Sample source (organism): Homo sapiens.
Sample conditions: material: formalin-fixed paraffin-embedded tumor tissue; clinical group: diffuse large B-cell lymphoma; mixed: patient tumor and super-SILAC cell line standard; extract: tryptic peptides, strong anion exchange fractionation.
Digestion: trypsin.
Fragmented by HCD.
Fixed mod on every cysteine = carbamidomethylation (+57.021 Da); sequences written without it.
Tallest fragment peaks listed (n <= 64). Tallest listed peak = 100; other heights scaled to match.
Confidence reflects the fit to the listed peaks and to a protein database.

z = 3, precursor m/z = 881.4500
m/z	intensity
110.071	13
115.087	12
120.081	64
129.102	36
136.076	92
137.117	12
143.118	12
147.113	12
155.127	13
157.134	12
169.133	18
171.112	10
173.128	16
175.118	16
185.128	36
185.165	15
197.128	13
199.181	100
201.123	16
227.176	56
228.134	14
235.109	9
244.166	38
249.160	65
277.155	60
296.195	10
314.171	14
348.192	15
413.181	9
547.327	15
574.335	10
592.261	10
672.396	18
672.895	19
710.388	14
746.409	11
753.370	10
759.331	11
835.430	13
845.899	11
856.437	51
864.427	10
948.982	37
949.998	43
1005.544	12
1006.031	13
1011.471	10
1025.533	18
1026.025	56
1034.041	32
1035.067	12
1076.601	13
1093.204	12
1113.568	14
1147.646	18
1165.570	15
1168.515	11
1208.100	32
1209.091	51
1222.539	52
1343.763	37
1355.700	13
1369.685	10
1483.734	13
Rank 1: LLSTCGLVQSVELQEKPDLAESPK with an M+1 precursor, probability 85%
Mods: only the fixed ones
Theoretical neutral mass: 2640.3680 Da
Species: Homo sapiens
Order not fixed by the main ion series: S3-C5, V8-Q9, S10-V11, E12-Q14, E15-K16, P17-S22
Interpreted peaks:
  129.102 y1-H2O
  147.113 y1
  199.181 a2
  227.176 b2
  244.166 y2
  296.195 b3-H2O
  314.171 y3-NH3
  835.430 y15^2
  856.437 y8
  948.982 y17^2
  1005.544 y18^2
  1025.533 y19-NH3^2
  1034.041 y19^2
  1113.568 y10
  1208.100 y22^2
  1483.734 y13